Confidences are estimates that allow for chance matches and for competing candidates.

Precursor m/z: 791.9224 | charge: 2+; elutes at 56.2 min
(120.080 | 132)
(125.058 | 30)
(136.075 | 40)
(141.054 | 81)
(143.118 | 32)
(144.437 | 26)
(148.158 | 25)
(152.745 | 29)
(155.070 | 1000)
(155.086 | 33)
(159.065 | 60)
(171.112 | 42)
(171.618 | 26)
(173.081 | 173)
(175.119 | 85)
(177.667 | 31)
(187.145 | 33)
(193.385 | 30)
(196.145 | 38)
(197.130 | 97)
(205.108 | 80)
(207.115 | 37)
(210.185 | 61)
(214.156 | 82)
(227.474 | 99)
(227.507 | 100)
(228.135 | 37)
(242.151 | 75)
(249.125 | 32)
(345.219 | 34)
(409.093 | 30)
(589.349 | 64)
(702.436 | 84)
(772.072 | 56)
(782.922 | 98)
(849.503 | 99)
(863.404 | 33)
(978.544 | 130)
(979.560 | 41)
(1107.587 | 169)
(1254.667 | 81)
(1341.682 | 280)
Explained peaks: 175.119 (y1 +R), 345.219 (y3 +VA), 589.349 (y5 +ML), 702.436 (y6 +I), 849.503 (y7 +F), 978.544 (y8 +E), 1107.587 (y9 +E), 1254.667 (y10 +F), 1341.682 (y11 +S), 242.151 (b2 +QL), 863.404 (b7-H2O), 214.156 (a2), 782.922 (parent-H2O^2), 120.080 (immonium F)
Candidate: QLSFEEFIMLVAR
Reliability: high, 99%
Mass error: +4.9 ppm | Explained intensity: 38% | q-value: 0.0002 | Species: Bos taurus

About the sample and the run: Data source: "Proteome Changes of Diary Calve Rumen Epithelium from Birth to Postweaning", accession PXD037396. Species of origin: Bos taurus. The proteins underwent trypsin digestion. Instrument used: Q Exactive HF. Fragmentation used: HCD.